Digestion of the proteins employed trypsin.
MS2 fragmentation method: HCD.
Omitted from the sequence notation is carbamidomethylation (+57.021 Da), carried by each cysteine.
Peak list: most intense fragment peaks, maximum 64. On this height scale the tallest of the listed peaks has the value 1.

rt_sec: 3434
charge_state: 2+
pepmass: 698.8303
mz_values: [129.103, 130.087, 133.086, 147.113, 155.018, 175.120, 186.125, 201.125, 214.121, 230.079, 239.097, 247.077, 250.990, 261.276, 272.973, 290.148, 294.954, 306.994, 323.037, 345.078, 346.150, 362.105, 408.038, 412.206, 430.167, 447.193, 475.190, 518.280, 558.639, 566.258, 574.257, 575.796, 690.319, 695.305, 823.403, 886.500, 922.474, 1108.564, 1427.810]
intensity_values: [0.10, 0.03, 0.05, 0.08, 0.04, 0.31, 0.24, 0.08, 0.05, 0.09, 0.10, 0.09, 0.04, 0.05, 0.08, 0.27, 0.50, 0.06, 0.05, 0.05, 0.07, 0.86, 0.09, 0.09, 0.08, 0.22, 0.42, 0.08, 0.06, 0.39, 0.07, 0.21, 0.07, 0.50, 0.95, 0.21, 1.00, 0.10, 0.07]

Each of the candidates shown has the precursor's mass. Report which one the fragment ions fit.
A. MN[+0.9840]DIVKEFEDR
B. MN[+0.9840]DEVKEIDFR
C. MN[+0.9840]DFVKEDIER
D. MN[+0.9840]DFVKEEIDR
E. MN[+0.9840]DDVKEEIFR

A, namely MN[+0.9840]DIVKEFEDR. b and y ions that find a matching peak: 13 for A, 5 for B, 5 for C, 6 for D and 5 for E.

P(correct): 0.99
Assigned peaks:
- 175.120: y1
- 247.077: b2
- 290.148: y2
- 345.078: b3-NH3
- 362.105: b3
- 412.206: y6^2+
- 447.193: a4
- 475.190: b4
- 518.280: y8^2+
- 566.258: y4
- 574.257: b5
- 575.796: y9^2+
- 690.319: prec-NH3^2+
- 695.305: y5
- 823.403: y6
- 922.474: y7